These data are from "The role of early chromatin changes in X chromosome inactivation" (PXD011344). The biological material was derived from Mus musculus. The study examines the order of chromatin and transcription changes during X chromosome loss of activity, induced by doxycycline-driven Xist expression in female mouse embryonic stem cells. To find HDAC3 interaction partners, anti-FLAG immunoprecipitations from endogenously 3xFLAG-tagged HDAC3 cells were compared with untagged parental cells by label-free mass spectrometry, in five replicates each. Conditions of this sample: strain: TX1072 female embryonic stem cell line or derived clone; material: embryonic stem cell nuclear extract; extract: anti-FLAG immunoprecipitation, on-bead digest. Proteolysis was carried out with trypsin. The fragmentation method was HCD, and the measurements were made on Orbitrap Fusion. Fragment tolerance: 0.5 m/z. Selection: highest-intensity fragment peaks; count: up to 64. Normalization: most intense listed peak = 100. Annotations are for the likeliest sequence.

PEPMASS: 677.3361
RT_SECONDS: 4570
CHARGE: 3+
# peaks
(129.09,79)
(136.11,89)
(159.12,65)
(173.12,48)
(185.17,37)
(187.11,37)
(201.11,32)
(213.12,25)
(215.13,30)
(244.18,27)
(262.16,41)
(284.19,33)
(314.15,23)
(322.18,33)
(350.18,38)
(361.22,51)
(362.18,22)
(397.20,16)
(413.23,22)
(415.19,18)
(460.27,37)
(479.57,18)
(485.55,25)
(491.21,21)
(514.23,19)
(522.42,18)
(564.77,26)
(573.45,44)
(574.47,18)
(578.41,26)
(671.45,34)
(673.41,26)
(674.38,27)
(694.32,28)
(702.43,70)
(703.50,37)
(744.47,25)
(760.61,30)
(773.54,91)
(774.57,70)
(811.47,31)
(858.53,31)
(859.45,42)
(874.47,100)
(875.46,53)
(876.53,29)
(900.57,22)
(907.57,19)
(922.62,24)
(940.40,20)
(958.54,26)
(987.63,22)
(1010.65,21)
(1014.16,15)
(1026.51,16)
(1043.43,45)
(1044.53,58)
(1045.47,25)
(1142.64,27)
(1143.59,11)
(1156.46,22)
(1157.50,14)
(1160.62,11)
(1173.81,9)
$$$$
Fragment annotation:
  262.16 y2
  361.22 y3
  460.27 y4
  573.45 y5
  702.43 y6
  773.54 y7
  874.47 y8
  987.63 y9
  1044.53 y10
  350.18 b2
  1043.43 b8
  522.42 b8 2+
  1156.46 b9
  129.09 y1-H2O
  244.18 y2-H2O
  322.18 a2
  671.45 p-H2O 3+
  136.11 Imm-Y
  159.12 Imm-W
  574.47 y5 13C
  703.50 y6 13C
  875.46 y8 13C
  1045.47 y10 13C
  1157.50 b9 13C
Top candidate: YWKEECFGLTAELVVDK
Assignment confidence: very high, 99%
Could also be: nothing close
Elemental formula: C94H140N20O28S
Calculated mass: 2028.9867 Da
Intensity explained: 52%
Backbone bonds with an ion: 10 of 16
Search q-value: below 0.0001
Taxon: Mus musculus
Order not shown by the fragments: Y1-W2, K3-F7, D16-K17